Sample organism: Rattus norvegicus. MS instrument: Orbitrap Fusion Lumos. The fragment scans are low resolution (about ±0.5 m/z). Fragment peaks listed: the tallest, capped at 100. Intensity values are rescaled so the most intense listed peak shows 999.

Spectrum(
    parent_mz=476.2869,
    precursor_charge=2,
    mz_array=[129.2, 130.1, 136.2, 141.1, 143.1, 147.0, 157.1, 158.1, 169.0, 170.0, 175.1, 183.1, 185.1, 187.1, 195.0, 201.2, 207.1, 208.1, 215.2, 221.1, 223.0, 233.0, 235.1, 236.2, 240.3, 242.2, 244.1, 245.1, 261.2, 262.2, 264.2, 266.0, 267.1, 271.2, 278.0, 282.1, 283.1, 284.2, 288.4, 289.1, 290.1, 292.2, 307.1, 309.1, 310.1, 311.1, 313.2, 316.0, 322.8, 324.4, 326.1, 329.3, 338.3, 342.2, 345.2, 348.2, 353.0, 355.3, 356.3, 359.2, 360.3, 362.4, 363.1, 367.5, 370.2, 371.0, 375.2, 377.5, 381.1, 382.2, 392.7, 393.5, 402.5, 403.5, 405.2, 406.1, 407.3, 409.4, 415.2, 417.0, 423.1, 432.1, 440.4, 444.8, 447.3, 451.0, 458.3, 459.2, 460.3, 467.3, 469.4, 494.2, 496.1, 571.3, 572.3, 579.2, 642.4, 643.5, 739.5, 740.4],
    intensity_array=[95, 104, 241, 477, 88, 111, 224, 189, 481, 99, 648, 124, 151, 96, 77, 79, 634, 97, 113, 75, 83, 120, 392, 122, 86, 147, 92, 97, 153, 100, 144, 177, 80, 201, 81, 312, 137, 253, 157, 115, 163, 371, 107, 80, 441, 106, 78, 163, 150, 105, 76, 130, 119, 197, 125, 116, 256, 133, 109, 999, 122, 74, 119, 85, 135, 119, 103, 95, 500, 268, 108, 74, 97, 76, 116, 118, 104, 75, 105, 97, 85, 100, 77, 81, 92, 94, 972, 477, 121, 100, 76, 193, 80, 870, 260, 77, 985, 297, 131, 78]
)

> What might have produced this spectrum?
[Ammonia-loss]-QTPALVALR, 0.99

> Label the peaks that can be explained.
157.1 (y1-18); 175.1 (y1); 185.1 (a2); 195.0 (b2-18); 282.1 (a3); 310.1 (b3); 342.2 (y3-17); 359.2 (y3); 360.3 (y3 isotope); 363.1 (b4-18); 381.1 (b4); 458.3 (y4); 467.3 (precursor-18(2+)); 494.2 (b5); 571.3 (y5); 572.3 (y5 isotope); 642.4 (y6); 643.5 (y6 isotope); 739.5 (y7); 740.4 (y7 isotope)

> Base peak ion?
The peak at m/z 359.2 is assigned to y3, which represents the last 3 residues (ALR), charge 1+.

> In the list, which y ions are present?
y1, y3, y4, y5, y6 and y7.

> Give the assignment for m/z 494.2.
The ion at m/z 494.2 is b5, corresponding to the first 5 residues (QTPAL), charge 1+.